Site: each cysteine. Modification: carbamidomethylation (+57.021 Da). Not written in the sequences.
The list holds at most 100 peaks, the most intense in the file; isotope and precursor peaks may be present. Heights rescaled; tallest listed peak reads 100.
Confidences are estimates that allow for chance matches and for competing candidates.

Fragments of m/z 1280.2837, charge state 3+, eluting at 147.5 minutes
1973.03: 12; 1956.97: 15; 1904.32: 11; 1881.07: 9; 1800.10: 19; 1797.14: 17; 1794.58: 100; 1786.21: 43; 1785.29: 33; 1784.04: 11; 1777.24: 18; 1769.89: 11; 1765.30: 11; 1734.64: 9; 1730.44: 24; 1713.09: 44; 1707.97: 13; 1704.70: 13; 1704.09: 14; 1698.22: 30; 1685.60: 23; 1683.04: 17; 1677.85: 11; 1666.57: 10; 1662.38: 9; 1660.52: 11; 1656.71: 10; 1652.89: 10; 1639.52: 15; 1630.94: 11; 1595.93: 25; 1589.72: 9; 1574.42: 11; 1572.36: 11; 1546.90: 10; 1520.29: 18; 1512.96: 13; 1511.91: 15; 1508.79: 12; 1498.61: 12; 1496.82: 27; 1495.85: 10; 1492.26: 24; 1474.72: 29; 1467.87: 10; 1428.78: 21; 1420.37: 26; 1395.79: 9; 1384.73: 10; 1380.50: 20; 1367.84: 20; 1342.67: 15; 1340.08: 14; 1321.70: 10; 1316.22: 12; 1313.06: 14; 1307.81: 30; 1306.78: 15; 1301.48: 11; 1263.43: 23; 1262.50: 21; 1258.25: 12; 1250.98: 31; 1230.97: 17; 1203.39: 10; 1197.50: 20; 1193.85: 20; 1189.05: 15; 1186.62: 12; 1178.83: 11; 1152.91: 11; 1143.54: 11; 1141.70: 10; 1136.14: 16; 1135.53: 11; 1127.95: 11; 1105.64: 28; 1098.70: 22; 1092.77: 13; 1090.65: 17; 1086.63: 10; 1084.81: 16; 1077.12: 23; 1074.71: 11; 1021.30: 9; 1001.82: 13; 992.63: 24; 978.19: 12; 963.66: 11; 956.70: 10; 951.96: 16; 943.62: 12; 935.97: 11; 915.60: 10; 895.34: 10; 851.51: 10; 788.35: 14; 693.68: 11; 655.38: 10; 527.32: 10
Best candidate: MNPLAQSLNEQLQQSNATAFTMLSDLGQNMFYPK(+8.01)
Estimated confidence: secure
Monoisotopic mass: 3837.8256 Da
Explained intensity: 27%
Cleavages seen: 14 of 33
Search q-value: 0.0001
From protein: Aspartate transaminase (NWMN_1871, A0A0H3K9C1)
Location: 1-34
Species: Staphylococcus aureus
Precursor neutral mass: 3837.829 Da
Order taken from the database: M1-A5, S7-E10, Q11-L12, N16-A19, T21-D25, G27-M30, P33-K34
Identified fragments: {"527.32": "b_5", "655.38": "b_6", "992.63": "y_8", "1098.70": "b_10", "1105.64": "y_9", "1186.62": "y_21²⁺", "1250.98": "y_22²⁺", "1367.84": "b_25²⁺", "1467.87": "b_13", "1595.93": "b_14", "1639.52": "b_30²⁺", "1652.89": "y_14", "1683.04": "b_15", "1704.09": "b_31-H2O²⁺", "1713.09": "b_31²⁺", "1785.29": "b_32-H2O²⁺", "1794.58": "b_32²⁺", "1800.10": "y_15"}

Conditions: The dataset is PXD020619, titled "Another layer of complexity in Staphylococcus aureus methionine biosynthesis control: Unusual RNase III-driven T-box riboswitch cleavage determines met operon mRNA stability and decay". The sample was prepared from Staphylococcus aureus subsp. aureus str. Newman. Enzyme: trypsin. The spectra were recorded with CID fragmentation. Fragment m/z values are accurate only to about 0.5.